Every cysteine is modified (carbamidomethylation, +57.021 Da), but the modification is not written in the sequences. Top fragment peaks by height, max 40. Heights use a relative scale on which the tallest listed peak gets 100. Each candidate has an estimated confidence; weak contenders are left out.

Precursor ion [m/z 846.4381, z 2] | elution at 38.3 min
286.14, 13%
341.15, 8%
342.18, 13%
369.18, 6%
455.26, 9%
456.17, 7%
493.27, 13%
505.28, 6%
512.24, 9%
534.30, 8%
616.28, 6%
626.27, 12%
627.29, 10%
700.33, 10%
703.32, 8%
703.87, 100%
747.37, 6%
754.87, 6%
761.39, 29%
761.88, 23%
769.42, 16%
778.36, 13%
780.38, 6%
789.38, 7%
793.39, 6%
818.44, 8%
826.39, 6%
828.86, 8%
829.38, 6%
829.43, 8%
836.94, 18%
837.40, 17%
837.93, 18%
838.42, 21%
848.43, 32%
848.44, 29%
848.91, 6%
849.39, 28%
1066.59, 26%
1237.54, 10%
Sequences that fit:
#1 AVDPENPSLYIAFQK, strong
Modified residues: none | Error: +3.0 ppm | Intensity explained: 38% | Backbone bonds with an ion: 4 of 14 | Measured neutral mass: 1690.862 Da
What each peak is: y4 (493.27) | y6 (769.42) | y9 (1066.59) | y12++ (703.87) | b3 (286.14) | b6 (626.27) | parent-NH3++ (837.93) | int(DPEN) (456.17) | parent-NH3++ isotope (838.42)

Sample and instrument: The material is from Flavobacterium sp. F52. Sample details: strain: DSM2064 (UW101); material: whole cells; medium: minimal A medium with xyloglucan. Cleaved with trypsin. What were the spectra measured on? Orbitrap Fusion.